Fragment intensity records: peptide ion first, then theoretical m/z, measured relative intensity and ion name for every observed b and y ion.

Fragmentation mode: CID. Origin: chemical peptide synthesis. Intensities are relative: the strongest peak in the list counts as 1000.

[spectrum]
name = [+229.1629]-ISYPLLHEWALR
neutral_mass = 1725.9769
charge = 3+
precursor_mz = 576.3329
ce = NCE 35
m/z       Height    label
=============================
175.119   100       y1
273.163   20        y4^2
288.203   40        y2
343.254   150       b1
359.240   130       y3
406.214   820       y6^2
430.286   60        b2
462.756   340       y7^2
519.298   110       y8^2
527.318   370       b7^2
545.319   840       y4
567.825   160       y9^2
591.840   340       b8^2
593.350   700       b3
649.356   20        y10^2
674.362   1000      y5
684.879   230       b9^2
690.402   30        b4
692.872   180       y11^2
720.398   340       b10^2
776.940   410       b11^2
803.486   870       b5
811.421   900       y6
916.570   830       b6
924.505   230       y7
1037.589  30        y8
1134.642  10        y9

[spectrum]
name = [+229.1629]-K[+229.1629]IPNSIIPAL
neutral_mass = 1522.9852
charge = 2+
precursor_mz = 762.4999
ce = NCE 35
m/z       Height    label
=============================
300.192   60        y3
413.276   10        y4
499.824   70        b5^2
556.366   280       b6^2
587.428   20        b1
613.392   1000      y6
661.434   30        b8^2
696.953   80        b9^2
700.512   40        b2
1111.724  40        b6
1224.808  220       b7

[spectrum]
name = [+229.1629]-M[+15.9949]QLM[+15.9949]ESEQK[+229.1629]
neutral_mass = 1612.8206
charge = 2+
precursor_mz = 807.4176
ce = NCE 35
m/z       Height    label
=============================
504.334   1000      y2
633.377   1000      y3
720.409   500       y4
1110.501  500       b7

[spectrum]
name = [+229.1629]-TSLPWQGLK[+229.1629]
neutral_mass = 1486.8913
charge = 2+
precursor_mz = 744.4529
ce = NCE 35
m/z       Height    label
=============================
331.218   80        b1
376.276   150       y1
418.250   280       b2
479.290   30        y6^2
489.360   40        y2
531.334   560       b3
535.832   10        y7^2
546.381   220       y3
628.387   20        b4
674.440   90        y4
814.466   60        b5
860.519   50        y5
942.525   120       b6
957.572   1000      y6
999.546   40        b7
1070.656  80        y7
1112.630  90        b8
1157.688  110       y8

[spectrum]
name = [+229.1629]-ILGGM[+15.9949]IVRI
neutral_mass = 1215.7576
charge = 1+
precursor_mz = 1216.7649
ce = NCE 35
m/z       Height    label
=============================
343.254   11        b1
387.271   11        y3
456.338   87        b2
500.355   109       y4
513.360   43        b3
570.381   43        b4
647.391   11        y5
704.412   22        y6
717.417   76        b5
761.434   65        y7
830.501   120       b6
874.518   33        y8
929.569   207       b7
1085.670  1000      b8

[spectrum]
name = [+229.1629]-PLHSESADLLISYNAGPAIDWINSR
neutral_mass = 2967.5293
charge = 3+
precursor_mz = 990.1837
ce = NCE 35
m/z       Height    label
=============================
376.194   426       y3
476.258   43        b7^2
489.278   85        y4
533.772   170       b8^2
536.283   43        y9^2
564.793   43        y10^2
577.366   64        b3
590.314   255       b9^2
600.312   43        y11^2
646.856   404       b10^2
657.333   85        y12^2
664.398   85        b4
675.357   255       y5
703.398   277       b11^2
738.865   149       y13^2
746.914   170       b12^2
782.381   106       y14^2
790.384   277       y6
793.441   85        b5
828.446   149       b13^2
838.923   128       y15^2
880.473   213       b6
885.467   404       b14^2
895.465   192       y16^2
903.468   234       y7
920.986   1000      b15^2
949.497   851       b16^2
951.510   170       b7
952.007   170       y17^2
974.505   149       y8
998.023   43        b17^2
1009.521  85        y18^2
1033.541  192       b18^2
1066.537  106       b8
1071.558  298       y9
1088.555  106       y20^2
1090.083  170       b19^2
1128.580  553       y10
1147.597  234       b20^2
1153.077  64        y21^2
1179.621  106       b9
1196.593  106       y22^2
1199.617  213       y11
1240.637  149       b21^2
1265.122  64        y23^2
1292.705  85        b10
1297.179  277       b22^2
1313.660  170       y12
1321.664  43        y24^2
1354.200  106       b23^2
1397.716  85        b24^2
1405.789  170       b11
1476.723  64        y13
1492.821  64        b12
1563.755  64        y14

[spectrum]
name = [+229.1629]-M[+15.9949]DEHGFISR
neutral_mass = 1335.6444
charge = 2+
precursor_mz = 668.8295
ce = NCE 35
m/z       Height    label
=============================
262.151   30        y2
358.696   20        y6^2
375.235   60        y3
377.206   80        b1
379.671   20        b4^2
408.181   30        b5^2
423.217   20        y7^2
480.730   10        y8^2
481.716   60        b6^2
492.233   520       b2
522.303   90        y4
538.258   80        b7^2
579.325   150       y5
581.774   80        b8^2
621.275   360       b3
716.384   570       y6
758.334   60        b4
815.356   30        b5
845.426   1000      y7
960.453   170       y8
962.424   30        b6
1075.508  60        b7
1162.540  70        b8

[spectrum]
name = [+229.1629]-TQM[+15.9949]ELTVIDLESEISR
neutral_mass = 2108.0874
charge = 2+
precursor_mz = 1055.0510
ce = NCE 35
m/z       Height    label
=============================
331.218   50        b1
375.235   67        y3
459.276   100       b2
504.278   17        y4
531.277   17        y9^2
591.310   300       y5
606.312   17        b3
687.877   17        y12^2
720.352   133       y6
735.354   83        b4
752.399   33        y13^2
825.916   67        y14^2
833.436   1000      y7
848.439   117       b5
889.946   50        y15^2
948.463   233       y8
949.486   217       b6
1061.547  167       y9
1160.616  167       y10
1161.639  167       b8
1261.663  200       y11
1276.666  400       b9
1374.747  200       y12
1389.750  50        b10
1503.790  83        y13
1518.792  83        b11
1605.824  17        b12
1650.825  17        y14
1734.867  33        b13
1778.884  17        y15
1934.983  33        b15

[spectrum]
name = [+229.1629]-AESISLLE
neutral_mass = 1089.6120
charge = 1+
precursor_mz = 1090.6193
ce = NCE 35
m/z       Height    label
=============================
430.250   419       b2
517.282   548       b3
630.366   613       b4
717.398   903       b5
830.482   1000      b6
943.566   807       b7

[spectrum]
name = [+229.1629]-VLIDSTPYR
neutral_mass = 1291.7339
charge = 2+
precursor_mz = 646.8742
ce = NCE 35
m/z       Height    label
=============================
329.239   140       b1
435.235   60        y3
442.323   160       b2
482.759   10        y8^2
536.283   30        y4
555.407   110       b3
623.315   1000      y5
670.434   870       b4
738.342   70        y6
757.466   50        b5
851.426   100       y7
858.513   150       b6
964.510   230       y8
1118.630  70        b8

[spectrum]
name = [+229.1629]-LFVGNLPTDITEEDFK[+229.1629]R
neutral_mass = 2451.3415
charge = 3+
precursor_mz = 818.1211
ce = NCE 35
m/z       Height    label
=============================
340.226   390       y3^2
343.254   290       b1
397.740   140       y4^2
462.261   240       y5^2
490.323   330       b2
526.782   30        y6^2
532.377   30        y2
577.306   80        y7^2
589.391   270       b3
633.848   740       y8^2
646.413   100       b4
679.445   150       y3
691.362   30        y9^2
741.885   20        y10^2
760.456   380       b5
790.412   480       y11^2
794.472   90        y4
846.954   100       y12^2
873.540   530       b6
903.975   60        y13^2
923.515   110       y5
932.486   640       y14^2
982.020   390       y15^2
1052.557  60        y6
1055.555  1000      y16^2
1071.640  30        b8
1139.622  190       b16^2
1153.605  130       y7
1186.667  360       b9
1266.689  80        y8
1299.751  30        b10
1381.716  20        y9
1482.764  30        y10
1529.841  30        b12
1579.817  150       y11
1658.884  30        b13
1692.901  10        y12
1773.911  130       b14

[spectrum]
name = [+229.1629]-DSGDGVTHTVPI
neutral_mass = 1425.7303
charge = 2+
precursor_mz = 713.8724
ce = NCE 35
m/z       Height    label
=============================
229.155   71        y2
345.197   95        b1
383.727   167       y7^2
429.271   167       y4
469.751   24        y9^2
489.251   48        b3
498.261   48        y10^2
499.741   167       b8^2
541.777   333       y11^2
550.265   524       b9^2
566.330   48        y5
599.799   1000      b10^2
604.278   119       b4
648.325   405       b11^2
661.299   48        b5
667.377   119       y6
760.367   71        b6
823.467   24        y8
861.415   71        b7
998.474   24        b8
1082.548  48        y11
1099.522  48        b9
1198.590  167       b10

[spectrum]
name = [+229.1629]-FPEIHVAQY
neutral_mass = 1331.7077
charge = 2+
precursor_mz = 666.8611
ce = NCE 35
m/z       Height    label
=============================
310.140   40        y2
377.239   40        b1
381.177   30        y3
427.242   650       b5^2
476.776   460       b6^2
480.245   30        y4
512.295   480       b7^2
576.324   1000      b8^2
603.334   240       b3
617.304   70        y5
716.418   280       b4
730.388   100       y6
853.477   240       b5
952.545   290       b6
956.484   50        y8
1023.582  210       b7